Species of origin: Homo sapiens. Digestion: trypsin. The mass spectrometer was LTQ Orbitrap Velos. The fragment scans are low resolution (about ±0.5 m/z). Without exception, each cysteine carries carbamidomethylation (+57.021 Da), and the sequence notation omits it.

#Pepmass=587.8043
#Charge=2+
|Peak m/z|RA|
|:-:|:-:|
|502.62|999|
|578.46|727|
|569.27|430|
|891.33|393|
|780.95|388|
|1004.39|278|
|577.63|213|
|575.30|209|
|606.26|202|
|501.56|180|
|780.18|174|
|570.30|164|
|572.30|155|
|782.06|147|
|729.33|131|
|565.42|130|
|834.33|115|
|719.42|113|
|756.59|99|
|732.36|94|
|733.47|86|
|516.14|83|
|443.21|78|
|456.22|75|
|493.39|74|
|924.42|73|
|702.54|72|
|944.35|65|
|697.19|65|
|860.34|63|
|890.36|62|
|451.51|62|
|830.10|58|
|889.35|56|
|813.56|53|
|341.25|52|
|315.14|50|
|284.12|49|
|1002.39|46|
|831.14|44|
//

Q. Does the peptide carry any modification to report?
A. Yes. To be listed: a heavy SILAC label on K10.

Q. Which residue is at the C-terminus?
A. K = lysine.

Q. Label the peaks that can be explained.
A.
315.14: y2
443.21: y3
606.26: y4
719.42: y5
834.33: y6
891.33: y7
1004.39: y8
502.62: y8++
284.12: b3
341.25: b4
456.22: b5
569.27: b6
732.36: b7
860.34: b8
1002.39: b9-H2O
578.46: precursor-H2O++
570.30: b6 iso1

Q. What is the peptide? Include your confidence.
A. AVIGDIYQCK[Label:13C(6)15N(2)] (confidence 99%)

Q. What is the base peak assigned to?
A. You are looking at y8++ at m/z 502.62, which corresponds to the last 8 residues (IGDIYQCK), charge 2+.

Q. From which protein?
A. Zinc finger homeobox protein 4 (ZFHX4, Q86UP3), residues 911 to 920.